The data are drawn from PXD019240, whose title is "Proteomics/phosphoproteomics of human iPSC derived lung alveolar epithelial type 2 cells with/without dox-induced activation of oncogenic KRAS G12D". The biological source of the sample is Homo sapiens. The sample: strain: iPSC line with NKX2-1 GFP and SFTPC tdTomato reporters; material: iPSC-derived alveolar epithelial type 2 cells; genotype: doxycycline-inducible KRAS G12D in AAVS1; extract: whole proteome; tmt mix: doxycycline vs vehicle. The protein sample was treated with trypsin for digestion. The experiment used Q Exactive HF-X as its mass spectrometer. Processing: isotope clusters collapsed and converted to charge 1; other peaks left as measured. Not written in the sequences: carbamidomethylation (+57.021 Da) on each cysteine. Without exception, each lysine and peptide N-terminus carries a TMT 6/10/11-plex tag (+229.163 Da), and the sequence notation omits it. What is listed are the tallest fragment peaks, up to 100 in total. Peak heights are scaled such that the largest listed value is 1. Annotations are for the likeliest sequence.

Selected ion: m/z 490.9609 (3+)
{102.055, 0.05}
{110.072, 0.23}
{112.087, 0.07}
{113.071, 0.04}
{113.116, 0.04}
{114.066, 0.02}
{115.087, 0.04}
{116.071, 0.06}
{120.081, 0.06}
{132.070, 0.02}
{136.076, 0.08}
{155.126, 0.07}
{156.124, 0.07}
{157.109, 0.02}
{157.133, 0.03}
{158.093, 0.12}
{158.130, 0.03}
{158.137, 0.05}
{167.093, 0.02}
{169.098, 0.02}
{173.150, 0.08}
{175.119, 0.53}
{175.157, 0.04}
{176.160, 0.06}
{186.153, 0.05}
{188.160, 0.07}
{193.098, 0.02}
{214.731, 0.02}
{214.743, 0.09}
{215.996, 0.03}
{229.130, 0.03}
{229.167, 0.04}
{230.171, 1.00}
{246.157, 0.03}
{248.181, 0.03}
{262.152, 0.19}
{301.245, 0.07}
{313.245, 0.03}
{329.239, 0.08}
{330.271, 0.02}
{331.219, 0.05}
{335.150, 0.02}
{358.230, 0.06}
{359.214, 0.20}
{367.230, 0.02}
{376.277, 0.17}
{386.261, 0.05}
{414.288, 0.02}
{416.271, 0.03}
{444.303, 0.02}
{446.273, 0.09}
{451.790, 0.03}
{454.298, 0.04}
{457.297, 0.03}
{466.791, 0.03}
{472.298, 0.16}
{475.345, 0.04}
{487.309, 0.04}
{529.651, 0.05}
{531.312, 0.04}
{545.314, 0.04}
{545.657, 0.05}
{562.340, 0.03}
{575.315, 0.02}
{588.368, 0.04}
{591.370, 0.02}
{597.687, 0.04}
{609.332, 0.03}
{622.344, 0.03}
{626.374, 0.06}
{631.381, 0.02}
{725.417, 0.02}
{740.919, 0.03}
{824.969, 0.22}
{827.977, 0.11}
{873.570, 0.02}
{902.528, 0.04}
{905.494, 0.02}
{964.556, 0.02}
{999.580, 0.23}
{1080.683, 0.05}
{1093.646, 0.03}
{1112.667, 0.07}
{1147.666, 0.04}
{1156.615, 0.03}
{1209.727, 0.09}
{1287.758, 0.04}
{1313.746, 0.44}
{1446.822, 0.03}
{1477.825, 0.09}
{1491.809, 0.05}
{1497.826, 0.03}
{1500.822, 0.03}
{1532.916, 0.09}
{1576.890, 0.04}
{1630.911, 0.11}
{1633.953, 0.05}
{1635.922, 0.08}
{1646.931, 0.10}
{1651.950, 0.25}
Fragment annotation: y1 175.119, y2 262.152, y6 902.528, y7 999.580, y8 1112.667, b1 359.214, b2 472.298, b4 626.374, b6 1080.683, b7 1209.727, y1-H2O 157.109, y1-NH3 158.093, a1 331.219, a2 444.303, Imm-E 102.055, Imm-R-NH3 112.087, cleaved tag 230.171
Top hit: ELPGPKESR 99%
Modifications: only the fixed ones | Chemical formula: C59[13C]8H113N15[15N]2O19 | Theoretical neutral mass: 1469.8608 Da | Mass error: +0.1 ppm | Explained intensity: 38% | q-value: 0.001 | Source protein: Integrator complex subunit 8 (INTS8, Q75QN2) | Residues: 703-711 | Taxon: Homo sapiens